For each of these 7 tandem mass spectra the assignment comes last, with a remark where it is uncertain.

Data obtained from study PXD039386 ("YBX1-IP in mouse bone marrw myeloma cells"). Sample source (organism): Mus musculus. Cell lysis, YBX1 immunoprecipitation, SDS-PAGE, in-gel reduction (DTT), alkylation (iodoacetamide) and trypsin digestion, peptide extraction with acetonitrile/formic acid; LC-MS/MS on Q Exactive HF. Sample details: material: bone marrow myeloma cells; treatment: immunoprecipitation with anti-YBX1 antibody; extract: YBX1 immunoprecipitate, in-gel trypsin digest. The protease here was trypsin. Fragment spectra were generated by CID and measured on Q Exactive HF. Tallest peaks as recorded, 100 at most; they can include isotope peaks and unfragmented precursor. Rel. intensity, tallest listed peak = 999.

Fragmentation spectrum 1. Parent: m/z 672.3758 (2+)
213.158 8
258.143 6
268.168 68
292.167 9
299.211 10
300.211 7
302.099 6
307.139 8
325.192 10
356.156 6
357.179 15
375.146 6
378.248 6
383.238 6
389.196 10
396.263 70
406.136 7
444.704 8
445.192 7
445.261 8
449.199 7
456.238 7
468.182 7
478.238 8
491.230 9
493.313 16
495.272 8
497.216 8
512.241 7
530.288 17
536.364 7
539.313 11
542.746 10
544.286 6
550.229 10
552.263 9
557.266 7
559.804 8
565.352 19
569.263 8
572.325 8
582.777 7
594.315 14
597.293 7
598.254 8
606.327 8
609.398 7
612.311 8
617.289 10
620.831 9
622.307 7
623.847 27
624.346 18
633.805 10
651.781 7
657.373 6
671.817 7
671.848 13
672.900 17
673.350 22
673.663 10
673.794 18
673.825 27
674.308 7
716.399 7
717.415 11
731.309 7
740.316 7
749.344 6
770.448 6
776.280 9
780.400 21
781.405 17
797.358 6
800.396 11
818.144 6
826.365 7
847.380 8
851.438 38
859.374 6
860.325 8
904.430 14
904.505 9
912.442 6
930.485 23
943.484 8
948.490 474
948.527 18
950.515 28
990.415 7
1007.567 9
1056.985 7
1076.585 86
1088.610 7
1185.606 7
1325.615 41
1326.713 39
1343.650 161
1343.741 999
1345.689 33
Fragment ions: 780.400 y6, 851.438 y7 +A, 948.490 y8 +P, 1076.585 y9 +K, 623.847 y11^2 +GL, 268.168 b3 +PGL, 396.263 b4 +K, 493.313 b5 +P, 930.485 y8-H2O, 530.288 y9-NH3^2, 378.248 b4-H2O, 495.272 b10-NH3^2, 1343.741 precursor, 299.211 internal-GLK, 624.346 y11^2 isotope, 781.405 y6 isotope
Candidate peptides:
1. PGLKPASQQVYR: fairly high, 90%
Mods: none
Error: +1.0 ppm
Intensity explained: 65%
Protein match: Zona occludens protein 1 (Tjp1, B9EHJ3)
Precursor neutral mass: 1342.737 Da

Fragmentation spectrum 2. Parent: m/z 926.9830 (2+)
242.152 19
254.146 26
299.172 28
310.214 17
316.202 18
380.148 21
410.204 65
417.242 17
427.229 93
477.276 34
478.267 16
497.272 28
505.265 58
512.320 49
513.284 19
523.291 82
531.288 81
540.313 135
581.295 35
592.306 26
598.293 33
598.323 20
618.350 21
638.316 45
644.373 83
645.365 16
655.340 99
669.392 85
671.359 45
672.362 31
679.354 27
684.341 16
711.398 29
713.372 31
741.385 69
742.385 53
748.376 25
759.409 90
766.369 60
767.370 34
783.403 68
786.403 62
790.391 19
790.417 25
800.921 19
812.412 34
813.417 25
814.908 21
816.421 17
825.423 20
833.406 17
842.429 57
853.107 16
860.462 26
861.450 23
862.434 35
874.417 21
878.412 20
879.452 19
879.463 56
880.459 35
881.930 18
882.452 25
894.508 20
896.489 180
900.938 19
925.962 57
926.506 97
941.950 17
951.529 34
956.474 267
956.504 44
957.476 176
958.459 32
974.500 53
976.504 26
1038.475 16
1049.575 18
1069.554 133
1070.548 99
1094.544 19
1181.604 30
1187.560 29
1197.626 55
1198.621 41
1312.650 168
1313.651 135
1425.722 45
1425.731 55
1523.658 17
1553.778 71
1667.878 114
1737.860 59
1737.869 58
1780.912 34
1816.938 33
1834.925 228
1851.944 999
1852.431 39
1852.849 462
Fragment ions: none made
Candidate peptides: not identified
Precursor neutral mass: 1851.951 Da

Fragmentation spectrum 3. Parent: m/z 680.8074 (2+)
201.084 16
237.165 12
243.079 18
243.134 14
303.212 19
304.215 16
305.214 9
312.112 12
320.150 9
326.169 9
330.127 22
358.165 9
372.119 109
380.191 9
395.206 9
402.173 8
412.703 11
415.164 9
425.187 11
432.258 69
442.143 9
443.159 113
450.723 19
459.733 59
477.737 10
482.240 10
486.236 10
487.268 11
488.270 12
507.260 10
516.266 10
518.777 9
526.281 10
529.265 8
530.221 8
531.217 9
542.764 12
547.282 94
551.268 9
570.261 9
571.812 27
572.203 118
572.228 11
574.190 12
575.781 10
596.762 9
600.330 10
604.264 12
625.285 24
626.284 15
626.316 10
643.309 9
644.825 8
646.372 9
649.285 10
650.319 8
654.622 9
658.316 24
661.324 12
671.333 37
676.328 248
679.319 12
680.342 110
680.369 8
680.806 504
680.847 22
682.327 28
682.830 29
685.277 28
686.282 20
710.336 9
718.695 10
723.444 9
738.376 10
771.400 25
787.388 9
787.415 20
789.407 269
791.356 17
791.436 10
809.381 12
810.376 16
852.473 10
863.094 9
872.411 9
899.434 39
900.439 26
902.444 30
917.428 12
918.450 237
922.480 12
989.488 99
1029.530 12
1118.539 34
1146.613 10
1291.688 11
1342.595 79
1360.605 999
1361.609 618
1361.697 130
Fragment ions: 303.212 y2 +RK, 432.258 y3 +E, 547.282 y4 +D, 676.328 y5 +E, 789.407 y6 +L, 395.206 y6^2, 918.450 y7 +E, 459.733 y7^2, 989.488 y8 +A, 1118.539 y9 +E, 625.285 y10^2 +M, 243.079 b2 +(pyro)-EM, 372.119 b3 +E, 443.159 b4 +A, 572.203 b5 +E, 685.277 b6 +L, 529.265 y4-H2O, 658.316 y5-H2O, 771.400 y6-H2O, 450.723 y7-H2O^2, 486.236 y8-H2O^2, 415.164 a4, 680.806 precursor^2, 1360.605 precursor, 243.134 internal-EL, 330.127 internal-EAE, 530.221 internal-EDER, 686.282 b6 isotope, 1361.609 precursor isotope
Candidate peptides:
1. (pyro)-EMEAELEDERK: fairly high, 90%
Mods: cyclisation to pyroglutamate on the N-terminus
Error: +1.9 ppm
Intensity explained: 76%
Protein match: Myosin-9 (Myh9, Q8VDD5)
Precursor neutral mass: 1359.600 Da

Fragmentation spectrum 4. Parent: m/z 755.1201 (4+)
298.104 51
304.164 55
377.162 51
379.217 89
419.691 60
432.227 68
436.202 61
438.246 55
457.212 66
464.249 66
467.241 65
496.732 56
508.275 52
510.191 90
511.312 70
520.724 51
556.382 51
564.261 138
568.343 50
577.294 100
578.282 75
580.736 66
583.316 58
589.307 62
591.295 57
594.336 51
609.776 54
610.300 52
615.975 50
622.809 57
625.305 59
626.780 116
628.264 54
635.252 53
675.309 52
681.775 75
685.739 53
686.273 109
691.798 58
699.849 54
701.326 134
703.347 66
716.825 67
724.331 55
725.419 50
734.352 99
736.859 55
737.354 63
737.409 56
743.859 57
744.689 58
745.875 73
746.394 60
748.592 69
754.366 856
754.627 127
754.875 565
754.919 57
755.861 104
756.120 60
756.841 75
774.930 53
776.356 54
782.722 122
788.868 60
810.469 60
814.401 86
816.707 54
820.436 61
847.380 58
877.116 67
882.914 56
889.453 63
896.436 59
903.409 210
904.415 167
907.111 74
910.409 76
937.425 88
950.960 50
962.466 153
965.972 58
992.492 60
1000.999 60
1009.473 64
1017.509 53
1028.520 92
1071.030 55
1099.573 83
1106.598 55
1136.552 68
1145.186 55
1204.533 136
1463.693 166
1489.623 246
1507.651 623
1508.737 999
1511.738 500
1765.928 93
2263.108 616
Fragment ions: 436.202 y4, 564.261 y5 +Q, 701.326 y6 +H, 814.401 y7 +L, 464.249 y8^2 +L, 1028.520 y9 +T, 1099.573 y10 +A, 1765.928 y16, 589.307 y16^3, 1463.693 y25-H2O^2, 298.104 b3-H2O
Candidate peptides:
1. ADEWLM(ox)KNMDPLNDNIATLLHQSSDK picked at isotope +2: low, 40%
2. ADEWLMKNM(ox)DPLNDNIATLLHQSSDK picked at isotope +2: very low, 30%
Precursor neutral mass: 3016.451 Da (M+2 peak)

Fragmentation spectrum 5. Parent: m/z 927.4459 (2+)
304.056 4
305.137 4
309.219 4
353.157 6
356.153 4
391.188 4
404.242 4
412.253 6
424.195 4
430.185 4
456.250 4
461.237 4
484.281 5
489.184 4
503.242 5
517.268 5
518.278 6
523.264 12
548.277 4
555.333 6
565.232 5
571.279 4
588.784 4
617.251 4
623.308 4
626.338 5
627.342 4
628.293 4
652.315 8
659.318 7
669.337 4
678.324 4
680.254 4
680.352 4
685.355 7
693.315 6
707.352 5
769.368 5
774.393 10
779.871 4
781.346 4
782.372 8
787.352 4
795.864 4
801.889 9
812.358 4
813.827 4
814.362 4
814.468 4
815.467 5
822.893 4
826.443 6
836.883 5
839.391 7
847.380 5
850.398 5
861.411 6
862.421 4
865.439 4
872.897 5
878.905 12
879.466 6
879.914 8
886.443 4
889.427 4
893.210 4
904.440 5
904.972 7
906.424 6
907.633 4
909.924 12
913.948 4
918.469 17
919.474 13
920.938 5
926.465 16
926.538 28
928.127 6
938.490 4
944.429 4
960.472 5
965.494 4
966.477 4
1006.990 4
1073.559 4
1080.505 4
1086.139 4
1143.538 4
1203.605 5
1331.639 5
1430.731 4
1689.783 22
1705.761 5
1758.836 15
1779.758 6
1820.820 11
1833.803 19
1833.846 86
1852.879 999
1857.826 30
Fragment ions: 774.393 y6, 889.427 y7 +D, 960.472 y8 +A, 1073.559 y9 +L, 1331.639 y11 +EE, 353.157 b3 +HSQ, 424.195 b4 +A, 523.264 b5 +V, 652.315 b6 +E, 781.346 b7 +E, 1080.505 b10 +LAD, 707.352 y12-NH3^2, 850.398 y15-NH3^2, 1689.783 b15-H2O
Candidate peptides:
1. HSQAVEELADQLEQT(fo)K: very low, 35%
Precursor neutral mass: 1852.877 Da

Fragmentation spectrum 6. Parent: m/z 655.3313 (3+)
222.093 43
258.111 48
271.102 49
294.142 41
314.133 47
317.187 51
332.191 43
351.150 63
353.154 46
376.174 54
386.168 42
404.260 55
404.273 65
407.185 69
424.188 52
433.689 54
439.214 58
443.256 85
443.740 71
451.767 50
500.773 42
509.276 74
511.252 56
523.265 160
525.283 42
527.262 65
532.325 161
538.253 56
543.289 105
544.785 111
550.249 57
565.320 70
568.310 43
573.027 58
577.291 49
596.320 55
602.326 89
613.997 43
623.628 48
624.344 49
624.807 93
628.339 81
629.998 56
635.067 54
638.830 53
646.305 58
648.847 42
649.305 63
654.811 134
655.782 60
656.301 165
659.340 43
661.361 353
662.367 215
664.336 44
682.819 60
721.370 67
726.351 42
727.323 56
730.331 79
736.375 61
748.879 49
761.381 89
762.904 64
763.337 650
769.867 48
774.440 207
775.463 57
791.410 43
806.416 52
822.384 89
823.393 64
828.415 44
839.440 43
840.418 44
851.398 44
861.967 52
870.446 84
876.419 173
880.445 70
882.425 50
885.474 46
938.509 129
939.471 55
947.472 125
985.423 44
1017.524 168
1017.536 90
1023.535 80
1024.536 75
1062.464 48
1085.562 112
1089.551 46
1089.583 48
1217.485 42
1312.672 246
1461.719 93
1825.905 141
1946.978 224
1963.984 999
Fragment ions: 404.260 y3 +TKR, 532.325 y4 +Q, 661.361 y5 +E, 774.440 y6 +L, 1017.536 y8 +DQ, 509.276 y8^2, 544.785 y9^2 +A, 1312.672 y11 +E(-h2o)L, 721.370 y12^2 +E, 806.416 y14^2 +AV, 870.446 y15^2 +Q, 353.154 b3 +HSQ, 424.188 b4 +A, 523.265 b5 +V, 763.337 b7 +EE(-h2o), 876.419 b8 +L, 947.472 b9 +A, 1062.464 b10 +D, 885.474 y7-NH3, 822.384 b15-H2O^2, 1963.984 precursor, 662.367 y5 isotope
Candidate peptides:
1. HSQAVEE(-h2o)LADQLEQTKR: medium, 65%
2. HSQAVE(-h2o)ELADQLEQTKR: very low, 20%
Protein match: Myosin-9 (Myh9, Q8VDD5)
Precursor neutral mass: 1962.972 Da

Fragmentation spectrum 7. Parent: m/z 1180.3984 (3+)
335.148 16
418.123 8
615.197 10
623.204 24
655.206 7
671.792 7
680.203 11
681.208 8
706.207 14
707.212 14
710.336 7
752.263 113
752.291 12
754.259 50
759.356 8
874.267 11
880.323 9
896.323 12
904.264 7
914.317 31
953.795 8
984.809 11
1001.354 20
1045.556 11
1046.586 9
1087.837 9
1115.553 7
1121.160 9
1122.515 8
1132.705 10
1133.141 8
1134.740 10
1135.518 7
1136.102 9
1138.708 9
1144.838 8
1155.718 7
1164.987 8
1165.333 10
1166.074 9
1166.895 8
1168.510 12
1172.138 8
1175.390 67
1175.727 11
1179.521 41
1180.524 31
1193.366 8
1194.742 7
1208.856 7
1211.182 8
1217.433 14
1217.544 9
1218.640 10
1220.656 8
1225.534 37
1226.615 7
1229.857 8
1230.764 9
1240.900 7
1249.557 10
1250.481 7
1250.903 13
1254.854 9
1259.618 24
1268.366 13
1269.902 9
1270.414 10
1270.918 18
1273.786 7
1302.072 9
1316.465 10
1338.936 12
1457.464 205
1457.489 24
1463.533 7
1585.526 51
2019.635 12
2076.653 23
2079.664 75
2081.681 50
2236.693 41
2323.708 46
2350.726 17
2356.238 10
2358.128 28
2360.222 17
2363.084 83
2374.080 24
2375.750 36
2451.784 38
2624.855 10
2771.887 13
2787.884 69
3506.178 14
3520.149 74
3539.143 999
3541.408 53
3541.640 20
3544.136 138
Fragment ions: 335.148 y2 +C(cam)R, 655.206 y4 +C(cam)C(cam), 752.263 y5 +P, 880.323 y6 +Q, 1457.464 y10, 1585.526 y11 +Q, 2019.635 y15, 2076.653 y16 +G, 2236.693 y17 +C(cam), 2323.708 y18 +S, 2451.784 y19 +Q, 1269.902 y20^2 +S, 623.204 b5, 680.203 b6 +G, 914.317 b8 +SF, 1001.354 b9 +S, 2787.884 b24, 3539.143 precursor, 418.123 internal-PC(cam)C(cam), 706.207 internal-PC(cam)C(cam)C(cam)Q, 681.208 b6 isotope, 1270.414 y20^2 isotope, 1270.918 y20^2 2nd isotope
Candidate peptides:
1. (cam)-TGSC(cam)C(cam)GSFSSQSC(cam)GGGC(cam)C(cam)QPC(cam)C(cam)C(cam)QPC(cam)C(cam)C(cam)R: very low, 30%
Precursor neutral mass: 3538.173 Da